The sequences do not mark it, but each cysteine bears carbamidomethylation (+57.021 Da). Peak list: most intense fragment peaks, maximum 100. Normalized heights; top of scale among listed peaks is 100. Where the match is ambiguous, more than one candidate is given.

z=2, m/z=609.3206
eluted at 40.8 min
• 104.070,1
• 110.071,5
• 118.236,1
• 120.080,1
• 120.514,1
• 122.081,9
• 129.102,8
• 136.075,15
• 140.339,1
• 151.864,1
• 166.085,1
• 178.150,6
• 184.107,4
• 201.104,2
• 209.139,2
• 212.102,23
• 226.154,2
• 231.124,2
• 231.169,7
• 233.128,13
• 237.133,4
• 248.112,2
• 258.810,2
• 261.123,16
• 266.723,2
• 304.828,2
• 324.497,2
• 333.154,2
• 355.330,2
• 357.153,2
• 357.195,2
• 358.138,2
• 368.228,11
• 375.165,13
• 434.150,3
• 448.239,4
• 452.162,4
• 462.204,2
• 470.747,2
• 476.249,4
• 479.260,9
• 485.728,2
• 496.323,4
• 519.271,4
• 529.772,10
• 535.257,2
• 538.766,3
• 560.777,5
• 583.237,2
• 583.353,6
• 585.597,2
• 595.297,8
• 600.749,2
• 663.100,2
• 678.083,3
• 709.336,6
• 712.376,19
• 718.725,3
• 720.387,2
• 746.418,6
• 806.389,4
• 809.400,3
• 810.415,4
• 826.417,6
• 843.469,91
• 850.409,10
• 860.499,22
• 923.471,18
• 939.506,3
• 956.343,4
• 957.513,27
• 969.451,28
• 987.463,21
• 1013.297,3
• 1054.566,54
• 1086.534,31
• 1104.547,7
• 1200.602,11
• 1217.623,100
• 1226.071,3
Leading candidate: YPNPYSKHVL
Probability correct: 99%
Runners-up: none found
Molecular formula: C58H84N14O15
Precursor mass error: +2.1 ppm
Backbone bonds with an ion: 9 of 9
Neutral mass: 1216.627 Da
Residues the ladder does not order: none
Peak identities: 110.07 imm. H | 136.08 imm. Y | 184.11 PN-CO internal | 209.14 HV-CO internal | 212.10 PN internal | 231.17 y(2) | 233.13 a(2) | 237.13 HV internal | 261.12 b(2) | 357.15 b(3)-H2O | 358.14 b(3)-NH3 | 368.23 y(3) | 375.17 b(3) | 470.75 y(8)-NH3(2+) | 476.25 PYSK internal | 479.26 y(8)(2+) | 485.73 b(8)-NH3(2+) | 496.32 y(4) | 519.27 y(9)-NH3(2+) | 535.26 b(9)-NH3(2+) | 583.35 y(5) | 712.38 PYSKHV internal | 746.42 y(6) | 843.47 y(7) | 850.41 b(7) | 939.51 y(8)-H2O | 957.51 y(8) | 969.45 b(8)-H2O | 987.46 b(8) | 1054.57 y(9) | 1086.53 b(9) | 1217.62 precursor

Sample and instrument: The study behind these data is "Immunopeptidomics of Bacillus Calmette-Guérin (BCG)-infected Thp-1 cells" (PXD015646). Sample conditions: organism: Homo sapiens infected with Mycobacterium bovis BCG; strain: THP-1; material: macrophage-like cells (PMA-differentiated); treatment: infection with BCG-GFP; extract: HLA class I-bound peptides (W6/32 immunoprecipitation); fraction: pooled odd HPLC fractions. Digestion enzyme: none used. Instrument of acquisition: Orbitrap Fusion Lumos.